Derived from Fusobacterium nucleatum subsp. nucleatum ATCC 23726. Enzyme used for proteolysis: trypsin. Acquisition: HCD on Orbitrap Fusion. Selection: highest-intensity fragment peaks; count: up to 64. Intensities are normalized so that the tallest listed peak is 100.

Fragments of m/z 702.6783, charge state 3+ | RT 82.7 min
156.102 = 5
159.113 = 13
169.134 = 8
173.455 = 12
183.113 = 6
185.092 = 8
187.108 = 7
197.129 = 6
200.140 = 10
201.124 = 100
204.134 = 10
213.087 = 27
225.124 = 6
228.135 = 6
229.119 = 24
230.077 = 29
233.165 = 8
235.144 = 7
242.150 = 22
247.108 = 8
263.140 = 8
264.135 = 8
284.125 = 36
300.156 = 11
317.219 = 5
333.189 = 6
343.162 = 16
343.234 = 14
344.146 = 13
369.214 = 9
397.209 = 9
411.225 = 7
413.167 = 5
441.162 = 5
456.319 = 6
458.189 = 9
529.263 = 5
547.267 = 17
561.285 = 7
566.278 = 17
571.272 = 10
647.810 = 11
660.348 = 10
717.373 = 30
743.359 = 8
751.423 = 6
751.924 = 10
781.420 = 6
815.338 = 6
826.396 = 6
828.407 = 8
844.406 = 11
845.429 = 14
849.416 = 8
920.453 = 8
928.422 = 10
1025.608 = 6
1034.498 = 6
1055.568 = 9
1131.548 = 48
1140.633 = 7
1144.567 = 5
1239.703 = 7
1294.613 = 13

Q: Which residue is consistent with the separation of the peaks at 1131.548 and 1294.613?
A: The gap equals 163.065 and corresponds to tyrosine (Y), which has a residue mass of 163.063.

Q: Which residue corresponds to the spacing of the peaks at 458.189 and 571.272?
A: The spacing comes out at 113.083. That corresponds to leucine or isoleucine (L/I), residue mass 113.084.

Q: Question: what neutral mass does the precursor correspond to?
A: 2105.013 Da, from (m/z − 1.00728) × 3.

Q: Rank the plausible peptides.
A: DIDNIIQYPNAC[Carbamidomethyl]KDELGK
Probability correct: 99%

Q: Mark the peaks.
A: 159.11 is y(3) 2+ | 187.11 is y(2)-NH3 | 201.12 is a(2) | 204.13 is y(2) | 229.12 is b(2) | 300.16 is ELG internal | 317.22 is y(3) | 343.16 is IDN internal | 344.15 is b(3) | 441.16 is b(4)-NH3 | 458.19 is b(4) | 561.29 is y(5) | 566.28 is y(10) 2+ | 571.27 is b(5) | 647.81 is y(11) 2+ | 849.42 is y(7) | 920.45 is y(8) | 1034.50 is y(9) | 1131.55 is y(10) | 1294.61 is y(11)

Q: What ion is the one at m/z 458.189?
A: That peak, m/z 458.189, is b(4): the first 4 residues (DIDN), charge 1+.